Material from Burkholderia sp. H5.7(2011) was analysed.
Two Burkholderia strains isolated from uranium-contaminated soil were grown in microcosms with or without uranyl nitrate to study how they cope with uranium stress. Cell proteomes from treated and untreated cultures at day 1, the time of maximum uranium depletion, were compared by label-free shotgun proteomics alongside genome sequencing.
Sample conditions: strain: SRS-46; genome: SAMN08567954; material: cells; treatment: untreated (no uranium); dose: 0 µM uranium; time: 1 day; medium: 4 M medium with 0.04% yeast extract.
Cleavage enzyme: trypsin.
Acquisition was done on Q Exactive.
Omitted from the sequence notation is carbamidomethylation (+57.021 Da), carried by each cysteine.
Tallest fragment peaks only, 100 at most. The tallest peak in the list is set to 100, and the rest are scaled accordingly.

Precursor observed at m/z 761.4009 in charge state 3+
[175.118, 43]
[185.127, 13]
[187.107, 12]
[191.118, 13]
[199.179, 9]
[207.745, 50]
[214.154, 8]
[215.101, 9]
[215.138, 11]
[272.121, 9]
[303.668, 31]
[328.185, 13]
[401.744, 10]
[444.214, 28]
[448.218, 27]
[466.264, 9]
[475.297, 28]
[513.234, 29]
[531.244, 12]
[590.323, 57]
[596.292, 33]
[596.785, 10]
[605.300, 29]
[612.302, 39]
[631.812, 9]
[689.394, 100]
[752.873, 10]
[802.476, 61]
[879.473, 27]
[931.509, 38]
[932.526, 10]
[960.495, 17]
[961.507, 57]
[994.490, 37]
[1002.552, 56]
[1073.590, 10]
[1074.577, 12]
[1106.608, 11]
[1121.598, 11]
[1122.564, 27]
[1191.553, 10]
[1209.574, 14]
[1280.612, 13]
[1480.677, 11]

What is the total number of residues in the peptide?
The peptide has 20 residues.

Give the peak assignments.
175.12	y1
475.30	y4
590.32	y5
689.39	y6
802.48	y7
401.74	y7++
931.51	y8
466.26	y8++
1002.55	y9
1073.59	y10
879.47	b7
994.49	b8
1122.56	b9
1209.57	b10
605.30	b10++
1280.61	b11
1480.68	b13
596.29	b10-H2O++
596.79	b10-NH3++
631.81	b11-H2O++
191.12	a2
187.11	internal VD-CO
215.10	internal VD
272.12	internal AAE
328.19	internal IVD

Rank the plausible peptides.
AFDYRLIDQSAAEIVDTAKR (confidence 99%)

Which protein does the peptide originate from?
Small ribosomal subunit protein uS10 (rpsJ, A0A081V0Y7, Burkholderia cepacia), residues 12 to 31.

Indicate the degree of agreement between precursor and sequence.
The calculated value is m/z 761.3974, and the resulting error is +4.6 ppm.

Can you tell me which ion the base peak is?
The signal at m/z 689.394 corresponds to y6, namely the last 6 residues (VDTAKR), charge 1+.

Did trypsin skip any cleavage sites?
2 missed, following R5 and K19.